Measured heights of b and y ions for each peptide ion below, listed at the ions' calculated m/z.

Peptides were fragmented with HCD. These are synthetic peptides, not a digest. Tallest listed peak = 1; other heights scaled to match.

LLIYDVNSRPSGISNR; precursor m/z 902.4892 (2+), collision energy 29
175.119 / 0.14 <y1>
227.175 / 0.16 <b2>
340.259 / 0.05 <b3>
376.194 / 0.04 <y3>
487.262 / 0.03 <y9++>
544.284 / 0.04 <y10++>
593.818 / 1.00 <y11++>
651.331 / 0.06 <y12++>
730.384 / 0.26 <y7>
732.863 / 0.07 <y13++>
789.405 / 0.08 <y14++>
845.947 / 0.04 <y15++>
1074.594 / 0.11 <b9>
1629.859 / 0.09 <b15>

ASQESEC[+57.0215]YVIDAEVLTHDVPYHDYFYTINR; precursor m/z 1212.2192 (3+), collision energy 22
175.119 / 0.09 <y1>
416.178 / 0.47 <b4>
503.210 / 0.18 <b5>
744.849 / 0.72 <y11++>
792.283 / 0.19 <b7>
794.383 / 0.67 <y12++>
920.426 / 0.28 <y14++>
970.950 / 0.39 <y15++>
1027.492 / 0.39 <y16++>
1054.415 / 0.33 <b9>
1077.026 / 0.30 <y17++>
1177.066 / 0.57 <y19++>
1234.579 / 0.97 <y20++>
1282.526 / 0.23 <b11>
1291.122 / 1.00 <y21++>
1340.656 / 0.43 <y22++>
1422.187 / 0.56 <y23++>
1488.691 / 0.34 <y11>
1502.203 / 0.67 <y24++>
1566.724 / 0.37 <y25++>
1610.240 / 0.58 <y26++>
1674.761 / 0.21 <y27++>

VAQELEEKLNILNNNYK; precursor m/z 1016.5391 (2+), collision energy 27
147.113 / 0.10 <y1>
171.113 / 0.12 <b2>
299.171 / 0.39 <b3>
310.176 / 0.37 <y2>
424.219 / 0.31 <y3>
428.214 / 0.64 <b4>
538.262 / 0.54 <y4>
541.298 / 0.34 <b5>
652.305 / 0.92 <y5>
670.341 / 0.35 <b6>
765.389 / 1.00 <y6>
799.383 / 0.41 <b7>
802.936 / 0.19 <y13++>
878.473 / 0.31 <y7>
927.478 / 0.27 <b8>
931.486 / 0.45 <y15++>
943.486 / 0.22 <b16++>
967.005 / 0.36 <y16++>
992.516 / 0.92 <y8>
1040.562 / 0.84 <b9>
1105.600 / 0.94 <y9>
1154.605 / 0.46 <b10>
1233.695 / 0.58 <y10>
1267.689 / 0.57 <b11>
1362.738 / 0.56 <y11>
1380.773 / 0.26 <b12>
1491.780 / 0.61 <y12>
1494.816 / 0.12 <b13>
1604.864 / 0.23 <y13>
1733.907 / 0.16 <y14>

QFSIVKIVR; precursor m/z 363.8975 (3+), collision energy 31
175.119 / 0.40 <y1>
258.187 / 0.10 <y4++>
274.187 / 0.33 <y2>
276.134 / 0.02 <b2>
307.721 / 0.18 <y5++>
363.166 / 0.02 <b3>
364.263 / 0.06 <y6++>
387.271 / 0.96 <y3>
407.779 / 0.24 <y7++>
481.313 / 0.03 <y8++>
515.366 / 1.00 <y4>
614.435 / 0.77 <y5>
727.519 / 0.02 <y6>
814.551 / 0.06 <y7>

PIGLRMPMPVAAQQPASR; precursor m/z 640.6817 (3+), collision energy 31
175.119 / 0.16 <y1>
211.144 / 0.17 <b2>
215.624 / 0.03 <y4++>
262.151 / 0.02 <y2>
268.166 / 0.11 <b3>
334.699 / 0.04 <b6++>
383.226 / 0.10 <b7++>
430.241 / 0.55 <y4>
448.746 / 0.39 <b8++>
497.272 / 0.35 <b9++>
512.780 / 0.14 <y10++>
546.806 / 0.18 <b10++>
558.299 / 0.31 <y5>
582.325 / 0.17 <b11++>
668.391 / 0.16 <b6>
686.358 / 0.45 <y6>
757.395 / 0.42 <y7>
770.398 / 0.04 <y14++>
828.432 / 1.00 <y8>
855.451 / 0.70 <y16++>
896.484 / 0.96 <b8>
911.993 / 0.26 <y17++>
927.501 / 0.20 <y9>
1024.553 / 0.29 <y10>
1092.606 / 0.13 <b10>
1163.643 / 0.09 <b11>
1234.680 / 0.04 <b12>

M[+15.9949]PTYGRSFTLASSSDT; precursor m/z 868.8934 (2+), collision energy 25
120.066 / 0.07 <y1>
235.092 / 0.22 <y2>
245.095 / 0.45 <b2>
322.124 / 0.18 <y3>
346.143 / 0.12 <b3>
409.157 / 0.27 <y4>
496.189 / 0.52 <y5>
509.206 / 0.10 <b4>
529.242 / 0.13 <b9++>
566.228 / 0.01 <b5>
567.226 / 0.41 <y6>
585.784 / 0.31 <b10++>
586.283 / 0.12 <y11++>
621.303 / 0.63 <b11++>
664.819 / 0.50 <b12++>
680.310 / 0.14 <y7>
708.335 / 0.12 <b13++>
722.329 / 0.07 <b6>
746.849 / 0.04 <y14++>
751.851 / 0.09 <b14++>
781.357 / 0.12 <y8>
795.376 / 0.10 <y15++>
809.361 / 1.00 <b7>
809.364 / 1.00 <b15++>
928.426 / 0.04 <y9>
956.429 / 0.20 <b8>
1057.477 / 0.25 <b9>
1170.561 / 0.56 <b10>
1171.559 / 0.24 <y11>
1228.580 / 0.20 <y12>
1241.598 / 0.77 <b11>
1328.630 / 0.30 <b12>
1391.644 / 0.18 <y13>
1415.662 / 0.12 <b13>
1492.691 / 0.11 <y14>
1502.694 / 0.04 <b14>
1589.744 / 0.04 <y15>

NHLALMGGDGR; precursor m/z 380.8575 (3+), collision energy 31
174.087 / 0.01 <y3++>
175.119 / 0.10 <y1>
202.598 / 0.03 <y4++>
231.109 / 0.01 <y5++>
232.140 / 0.75 <y2>
252.109 / 0.50 <b2>
347.167 / 0.15 <y3>
365.193 / 0.46 <b3>
404.189 / 0.12 <y4>
436.230 / 0.80 <b4>
461.210 / 1.00 <y5>
549.314 / 0.31 <b5>
592.251 / 0.16 <y6>